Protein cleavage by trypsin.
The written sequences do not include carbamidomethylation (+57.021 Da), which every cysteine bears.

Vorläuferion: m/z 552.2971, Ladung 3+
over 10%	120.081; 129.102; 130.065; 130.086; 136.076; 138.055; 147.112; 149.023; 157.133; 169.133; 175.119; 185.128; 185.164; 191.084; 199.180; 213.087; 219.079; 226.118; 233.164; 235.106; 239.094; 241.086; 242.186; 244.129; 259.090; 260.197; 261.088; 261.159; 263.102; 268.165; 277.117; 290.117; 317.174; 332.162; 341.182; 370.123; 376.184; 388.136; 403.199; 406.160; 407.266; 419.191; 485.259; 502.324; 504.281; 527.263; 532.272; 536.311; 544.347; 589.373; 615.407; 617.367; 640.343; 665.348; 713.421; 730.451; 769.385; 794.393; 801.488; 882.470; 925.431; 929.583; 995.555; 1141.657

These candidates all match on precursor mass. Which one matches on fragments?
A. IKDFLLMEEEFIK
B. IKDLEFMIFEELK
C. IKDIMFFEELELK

The answer is A. b and y ions matched in the spectrum: 11 for A, 4 for B and 4 for C.

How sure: 0.99
Fragment ions: 120.081 = immonium F, 129.102 = y1-H2O, 130.086 = y1-NH3, 147.112 = y1, 242.186 = b2, 244.129 = b4-NH3^2+, 260.197 = y2, 370.123 = internal EEE-H2O, 376.184 = internal DFL, 388.136 = internal EEE, 406.160 = internal EEF, 407.266 = y3, 504.281 = b4, 536.311 = y4, 589.373 = a5, 617.367 = b5, 665.348 = y5, 713.421 = b6-NH3, 730.451 = b6, 794.393 = y6, 925.431 = y7
Looks chimeric with: LAM[+15.9949]AIPDKWIELLK (3+), giving 185.128 = b2, 332.162 = b3, 403.199 = b4, 502.324 = y4, 615.407 = y5, 801.488 = y6, 929.583 = y7, 1141.657 = y9